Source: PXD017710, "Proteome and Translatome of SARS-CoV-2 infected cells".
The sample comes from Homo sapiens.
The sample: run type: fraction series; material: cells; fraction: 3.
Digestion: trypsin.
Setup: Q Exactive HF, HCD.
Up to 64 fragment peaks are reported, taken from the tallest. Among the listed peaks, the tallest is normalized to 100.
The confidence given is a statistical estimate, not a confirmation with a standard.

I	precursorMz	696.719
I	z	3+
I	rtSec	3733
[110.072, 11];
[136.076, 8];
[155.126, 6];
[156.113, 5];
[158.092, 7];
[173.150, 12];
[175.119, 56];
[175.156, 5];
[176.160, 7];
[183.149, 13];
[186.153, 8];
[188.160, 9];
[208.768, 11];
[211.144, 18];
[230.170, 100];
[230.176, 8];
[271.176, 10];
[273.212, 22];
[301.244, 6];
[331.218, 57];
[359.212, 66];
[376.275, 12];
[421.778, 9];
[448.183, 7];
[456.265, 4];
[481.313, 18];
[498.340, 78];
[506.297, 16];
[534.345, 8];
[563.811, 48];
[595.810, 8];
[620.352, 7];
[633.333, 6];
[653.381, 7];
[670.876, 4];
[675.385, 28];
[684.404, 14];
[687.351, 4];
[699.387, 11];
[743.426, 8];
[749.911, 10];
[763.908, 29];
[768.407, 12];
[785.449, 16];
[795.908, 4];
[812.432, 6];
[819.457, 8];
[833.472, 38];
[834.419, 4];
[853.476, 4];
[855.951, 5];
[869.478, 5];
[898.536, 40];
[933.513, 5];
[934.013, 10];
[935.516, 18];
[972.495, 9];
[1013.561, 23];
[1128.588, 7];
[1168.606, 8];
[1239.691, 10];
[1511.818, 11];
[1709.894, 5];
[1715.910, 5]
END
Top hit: (tmt)-EPM(ox)K(tmt)DDITGEPLIR (99%)
Calculated monoisotopic mass: 2087.1338 Da; Explained intensity: 57%; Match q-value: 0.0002; Protein: Adenylate kinase 2, mitochondrial (AK2, P54819); Location: 161-174; Measured neutral mass: 2087.135 Da
Assigned peaks: 158.092 is y1-NH3 | 175.119 is y1 | 183.149 is int(PL-CO) | 211.144 is int(PL) | 230.170 is tag ion | 271.176 is y2-NH3 | 331.218 is a1 | 359.212 is b1 | 456.265 is b2 | 481.313 is y4-NH3 | 498.340 is y4 | 595.810 is b6^2+ | 675.385 is prec-CH4SO^3+ | 684.404 is y6 | 743.426 is y11^2+ | 785.449 is y7 | 795.908 is b10^2+ | 898.536 is y8 | 1013.561 is y9 | 1128.588 is y10 | 1239.691 is b7-CH4SO